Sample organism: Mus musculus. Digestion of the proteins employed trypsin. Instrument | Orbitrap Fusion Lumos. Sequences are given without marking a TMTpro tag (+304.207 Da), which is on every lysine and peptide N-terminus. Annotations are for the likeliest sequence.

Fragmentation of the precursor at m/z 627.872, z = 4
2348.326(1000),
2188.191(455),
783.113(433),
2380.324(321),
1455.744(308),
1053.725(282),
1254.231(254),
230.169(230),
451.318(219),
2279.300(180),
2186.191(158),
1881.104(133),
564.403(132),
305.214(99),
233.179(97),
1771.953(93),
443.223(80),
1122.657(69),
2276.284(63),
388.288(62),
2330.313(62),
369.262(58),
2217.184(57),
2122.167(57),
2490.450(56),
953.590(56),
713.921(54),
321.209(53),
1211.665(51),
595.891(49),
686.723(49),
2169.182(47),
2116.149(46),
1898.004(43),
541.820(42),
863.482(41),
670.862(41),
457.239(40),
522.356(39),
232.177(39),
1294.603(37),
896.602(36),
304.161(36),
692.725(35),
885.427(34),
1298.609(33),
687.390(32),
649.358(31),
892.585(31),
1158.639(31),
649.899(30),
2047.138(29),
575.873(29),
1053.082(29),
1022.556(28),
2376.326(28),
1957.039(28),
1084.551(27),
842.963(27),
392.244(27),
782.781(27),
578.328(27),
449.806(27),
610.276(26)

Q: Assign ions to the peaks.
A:
451.318,y1+ +K
564.403,y2+ +L
1053.725,y4+ +GK
713.921,y7++ +EED
842.963,y9++ +EE
1771.953,y10+ +S
369.262,b1++ +K
953.590,b3+ +SE
541.820,b4++ +E
1211.665,b5+ +E
670.862,b6++ +E
1455.744,b7+ +D
686.723,b10+++ +GKL
575.873,y5-H2O++
305.214,tag ion

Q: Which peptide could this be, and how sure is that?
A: KSEEEEDGKLK - near certain

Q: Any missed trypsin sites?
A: It contains 2, located after K1 and K9.

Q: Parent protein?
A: DNA topoisomerase 1 (Top1, Q04750), residues 166 to 176.